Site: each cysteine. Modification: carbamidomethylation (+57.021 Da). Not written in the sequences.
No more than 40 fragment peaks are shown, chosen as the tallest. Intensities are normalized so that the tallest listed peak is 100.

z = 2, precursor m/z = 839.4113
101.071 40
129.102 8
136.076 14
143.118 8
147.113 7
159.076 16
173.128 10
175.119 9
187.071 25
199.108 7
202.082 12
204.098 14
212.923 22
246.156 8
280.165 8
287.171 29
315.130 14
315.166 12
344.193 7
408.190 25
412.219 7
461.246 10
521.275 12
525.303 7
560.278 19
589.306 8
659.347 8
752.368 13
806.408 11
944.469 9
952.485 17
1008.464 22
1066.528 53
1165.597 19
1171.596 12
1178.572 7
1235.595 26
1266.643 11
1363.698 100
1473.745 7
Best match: SGGIQGGISN(+0.98)GEVINM(+15.99)K
Estimated confidence: probable
Runners-up: none
Modified residues: deamidation on N10 and oxidation on M16
Error: +2.4 ppm
Explained intensity: 35%
Cleavages seen: 9 of 16
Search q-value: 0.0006
Precursor neutral mass: 1676.808 Da
Order not fixed by the main ion series: S1-G3, G7-I8, S9-N10, G11-V13, N15-M16
Interpreted peaks: 101.071 [imm Q]; 129.102 [y1-H2O]; 147.113 [y1]; 202.082 [b3]; 287.171 [a4]; 315.166 [b4]; 344.193 [y3-CH4SO]; 408.190 [y3]; 521.275 [y4]; 806.408 [y7]; 944.469 [y9-CH4SO]; 1008.464 [y9]; 1171.596 [y12-CH4SO]; 1178.572 [y11]; 1235.595 [y12]
Probably mixed in: DAQPTVNLSYQGSAAR [z=2] - 175.119 [y1]; 187.071 [b2]; 246.156 [y2]; 315.130 [b3]; 461.246 [y5]; 589.306 [y6]; 752.368 [y7]; 952.485 [y9]; 1066.528 [y10]; 1165.597 [y11]; 1266.643 [y12]; 1363.698 [y13]

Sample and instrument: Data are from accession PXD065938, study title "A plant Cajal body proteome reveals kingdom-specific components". Sample source (organism): Nicotiana benthamiana. Sample details: material: leaf; extract: streptavidin-enriched biotinylated proteins; treatment: biotin labelling; method: Q Exactive HF, top7; pooled peak list. Peptides were generated by digestion with trypsin. Fragment m/z values are singly charged equivalents where a charge could be assigned, and as recorded otherwise.